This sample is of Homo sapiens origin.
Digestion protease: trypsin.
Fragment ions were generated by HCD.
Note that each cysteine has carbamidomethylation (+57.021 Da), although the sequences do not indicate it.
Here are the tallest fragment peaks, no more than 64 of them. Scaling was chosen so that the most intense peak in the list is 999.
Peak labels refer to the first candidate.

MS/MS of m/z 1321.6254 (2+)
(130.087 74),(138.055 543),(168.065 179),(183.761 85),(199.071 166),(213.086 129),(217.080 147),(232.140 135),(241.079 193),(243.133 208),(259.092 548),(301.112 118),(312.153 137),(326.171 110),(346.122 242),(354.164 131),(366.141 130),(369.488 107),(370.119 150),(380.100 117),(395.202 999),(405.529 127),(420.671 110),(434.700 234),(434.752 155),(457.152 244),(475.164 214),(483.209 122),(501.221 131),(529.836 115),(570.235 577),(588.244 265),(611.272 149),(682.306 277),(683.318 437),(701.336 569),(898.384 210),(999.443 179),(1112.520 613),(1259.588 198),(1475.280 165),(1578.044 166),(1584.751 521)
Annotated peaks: 232.140 y2 +GR, 395.202 y3 +Y, 611.272 y5 +TD, 682.306 y6 +A, 898.384 y8 +SE, 999.443 y9 +T, 1112.520 y10 +L, 1259.588 y11 +F, 1584.751 y14 +PDL, 588.244 b5, 701.336 b6 +I, 312.153 b3-H2O, 570.235 b5-H2O, 683.318 b6-H2O, 199.071 int. SE-H2O, 213.086 int. PD, 217.080 int. SE, 241.079 int. EE-H2O, 243.133 int. EI, 259.092 int. EE, 326.171 int. PDL, 346.122 int. SEE, 475.164 int. SEEE, 501.221 int. EEEI
Best hit: LSEEEILENPDLFLTSEATDYGR via the M+1 peak (0.90)
Formula: C115H177N27O44; Bond coverage: 11 of 22; Protein match: Reticulocalbin-2 (RCN2, Q14257); Observed mass: 2641.236 Da (M+1 peak)